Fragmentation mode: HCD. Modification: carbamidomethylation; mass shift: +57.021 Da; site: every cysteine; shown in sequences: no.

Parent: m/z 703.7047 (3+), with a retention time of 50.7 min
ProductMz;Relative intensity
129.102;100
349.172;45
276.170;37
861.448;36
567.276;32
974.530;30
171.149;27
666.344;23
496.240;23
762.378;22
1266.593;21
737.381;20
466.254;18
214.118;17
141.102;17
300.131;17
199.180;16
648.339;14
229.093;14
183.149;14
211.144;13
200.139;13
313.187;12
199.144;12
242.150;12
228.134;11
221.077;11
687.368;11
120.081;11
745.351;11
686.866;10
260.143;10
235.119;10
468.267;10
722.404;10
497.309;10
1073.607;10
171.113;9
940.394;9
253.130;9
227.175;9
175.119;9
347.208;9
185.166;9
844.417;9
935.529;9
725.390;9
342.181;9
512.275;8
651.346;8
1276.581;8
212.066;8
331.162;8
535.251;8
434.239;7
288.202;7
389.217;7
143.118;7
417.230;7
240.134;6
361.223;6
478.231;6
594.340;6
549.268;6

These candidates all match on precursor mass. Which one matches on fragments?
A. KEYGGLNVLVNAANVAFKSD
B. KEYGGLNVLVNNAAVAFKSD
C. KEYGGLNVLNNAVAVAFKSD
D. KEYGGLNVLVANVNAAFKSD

Selected: B, KEYGGLNVLVNNAAVAFKSD. For the b and y ions, the match counts are 12 for A, 15 for B, 13 for C and 11 for D.

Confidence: 99%
Explained peaks: 349.17 = y3 | 861.45 = b8 | 567.28 = y5 | 974.53 = b9 | 666.34 = y6 | 496.24 = y4 | 762.38 = b7 | 737.38 = y7 | 300.13 = internal-NNA | 648.34 = b6 | 313.19 = internal-AAVA | 242.15 = internal-AAV | 228.13 = internal-GGL | 221.08 = y2 | 687.37 = b13 2+ iso1 | 120.08 = imm(F) | 745.35 = b7-NH3 | 686.87 = b13 2+ | 1073.61 = b10 | 347.21 = internal-AFK | 844.42 = b8-NH3 | 651.35 = b12 2+ | 331.16 = y3-H2O | 535.25 = b5 | 434.24 = internal-AFKS | 389.22 = internal-AVAF | 240.13 = b2-H2O | 478.23 = b4 | 549.27 = y5-H2O